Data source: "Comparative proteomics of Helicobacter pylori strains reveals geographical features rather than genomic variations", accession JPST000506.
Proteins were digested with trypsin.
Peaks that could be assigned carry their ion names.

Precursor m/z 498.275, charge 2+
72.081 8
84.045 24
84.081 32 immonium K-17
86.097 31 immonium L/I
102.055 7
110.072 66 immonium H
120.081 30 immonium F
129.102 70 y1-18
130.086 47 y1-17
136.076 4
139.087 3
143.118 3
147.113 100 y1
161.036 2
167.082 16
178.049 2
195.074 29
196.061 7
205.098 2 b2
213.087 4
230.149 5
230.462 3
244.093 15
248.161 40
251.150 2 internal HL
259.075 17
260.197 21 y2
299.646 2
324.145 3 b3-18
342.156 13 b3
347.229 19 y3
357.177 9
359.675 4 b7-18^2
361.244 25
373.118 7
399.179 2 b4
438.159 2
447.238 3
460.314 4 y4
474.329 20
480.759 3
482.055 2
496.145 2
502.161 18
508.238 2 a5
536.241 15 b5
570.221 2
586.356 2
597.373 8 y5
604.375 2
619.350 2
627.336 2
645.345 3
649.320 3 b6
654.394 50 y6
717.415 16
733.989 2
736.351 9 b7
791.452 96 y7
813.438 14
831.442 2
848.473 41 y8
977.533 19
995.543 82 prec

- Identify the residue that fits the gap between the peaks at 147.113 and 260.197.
  The two peaks differ by 113.084; this matches leucine or isoleucine (L/I), residue mass 113.084.

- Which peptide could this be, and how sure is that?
  FGHGHLSLK
Certainty: 0.99

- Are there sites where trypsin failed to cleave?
  Count: 0.

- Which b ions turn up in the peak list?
  b2, b3, b4, b5, b6 and b7.

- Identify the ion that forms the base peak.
  The peak at m/z 147.113 is the ion y1, which here means the last residue (K), charge 1+.

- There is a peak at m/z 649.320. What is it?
  For m/z 649.320, the assignment is b6: the first 6 residues (FGHGHL), charge 1+.